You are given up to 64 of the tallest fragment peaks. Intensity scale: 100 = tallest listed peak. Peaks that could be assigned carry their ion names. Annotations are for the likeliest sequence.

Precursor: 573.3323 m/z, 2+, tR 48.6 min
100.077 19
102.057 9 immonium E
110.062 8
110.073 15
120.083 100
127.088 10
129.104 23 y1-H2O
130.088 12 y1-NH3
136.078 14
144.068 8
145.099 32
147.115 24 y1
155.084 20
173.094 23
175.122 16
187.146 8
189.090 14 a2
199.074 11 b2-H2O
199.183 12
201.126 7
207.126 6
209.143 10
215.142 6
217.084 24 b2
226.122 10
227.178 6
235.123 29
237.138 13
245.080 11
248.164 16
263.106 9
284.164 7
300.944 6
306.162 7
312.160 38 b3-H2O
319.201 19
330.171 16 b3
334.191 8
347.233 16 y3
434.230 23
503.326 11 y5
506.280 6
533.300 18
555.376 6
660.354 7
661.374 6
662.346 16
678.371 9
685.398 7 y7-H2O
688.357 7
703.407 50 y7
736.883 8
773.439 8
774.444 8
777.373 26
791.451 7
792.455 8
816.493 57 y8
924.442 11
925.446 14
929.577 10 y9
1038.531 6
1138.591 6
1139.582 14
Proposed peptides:
* DTIIEAGVSLK: very strong
Mass error: +14.0 ppm
Share of listed intensity explained: 32%
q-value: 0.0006
From protein: Bifunctional protein GlmU (glmU, A0AAW9JRB1)
Location: 272-282
Measured neutral mass: 1144.650 Da
Residues whose order the peaks leave open: D1-T2, E5-A6, G7-V8, S9-L10
Likely interfering peptide: ATAPHVTLFDEVDATK (3+), giving 173.094 = b2, 248.164 = y2, 319.201 = y3, 434.230 = y4, 533.300 = y5, 662.346 = y6, 777.373 = y7, 791.451 = b8, 924.442 = y8

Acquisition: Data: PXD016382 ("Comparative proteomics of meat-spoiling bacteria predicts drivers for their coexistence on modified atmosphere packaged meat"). Recorded for this sample: material: bacterial cells; medium: meat simulation medium; time: exponential growth phase. Proteins were proteolysed with trypsin. Instrument and fragmentation method: Q Exactive HF-X, HCD.